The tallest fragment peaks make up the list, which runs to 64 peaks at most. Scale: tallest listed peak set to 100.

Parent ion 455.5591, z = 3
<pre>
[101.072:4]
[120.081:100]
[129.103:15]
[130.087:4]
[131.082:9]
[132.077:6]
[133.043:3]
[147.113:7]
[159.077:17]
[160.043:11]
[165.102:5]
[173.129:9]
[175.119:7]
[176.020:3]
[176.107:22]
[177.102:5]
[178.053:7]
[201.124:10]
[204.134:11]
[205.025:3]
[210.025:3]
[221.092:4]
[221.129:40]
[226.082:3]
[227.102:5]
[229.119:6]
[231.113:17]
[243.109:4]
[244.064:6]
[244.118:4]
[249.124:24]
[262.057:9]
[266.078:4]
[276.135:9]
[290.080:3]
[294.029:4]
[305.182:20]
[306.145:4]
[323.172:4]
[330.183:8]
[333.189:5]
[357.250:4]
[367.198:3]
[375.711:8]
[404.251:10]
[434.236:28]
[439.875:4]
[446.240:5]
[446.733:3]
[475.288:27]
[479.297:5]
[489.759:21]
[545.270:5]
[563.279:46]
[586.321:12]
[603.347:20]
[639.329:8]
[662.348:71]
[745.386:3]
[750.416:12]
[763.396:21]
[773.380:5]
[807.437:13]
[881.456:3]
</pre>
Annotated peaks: y1 = 147.113, y4 = 479.297, y5 = 639.329, y7 = 881.456, y8++ = 489.759, b2 = 243.109, y1-H2O = 129.103, y1-NH3 = 130.087, b2-NH3 = 226.082, immonium Q = 101.072, immonium F = 120.081, immonium C(cam) = 133.043
Sequence: NQGSPEIC[Carbamidomethyl]GFKK
Match confidence: 99%
Precursor mass error: +0.0 ppm
Backbone bonds with an ion: 6 of 11
Organism: Homo sapiens
Precursor neutral mass: 1363.655 Da
Residues whose order the peaks leave open: N1-Q2, G3-S4, E6-I7, G9-K11
Probably mixed in: TGFQAVTGK/2 at m/z 454.75, with b2 = 159.077, y2 = 204.134, y3 = 305.182, b3 = 306.145, y4 = 404.251, y5 = 475.288, y6 = 603.347, y7 = 750.416, y8 = 807.437

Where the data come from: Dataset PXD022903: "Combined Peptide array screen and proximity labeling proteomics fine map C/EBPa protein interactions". In terms of species, the sample is from Homo sapiens. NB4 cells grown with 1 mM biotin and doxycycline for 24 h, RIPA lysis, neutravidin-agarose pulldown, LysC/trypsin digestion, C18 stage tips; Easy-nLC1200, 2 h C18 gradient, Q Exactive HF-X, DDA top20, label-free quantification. Recorded for this sample: strain: NB4; material: cells; genotype: BirA* ligase only (control); extract: neutravidin pulldown of biotinylated proteins; method: BioID, label-free DDA, Q Exactive HF-X. Proteins were cut into peptides with trypsin. Peptide fragmentation: HCD.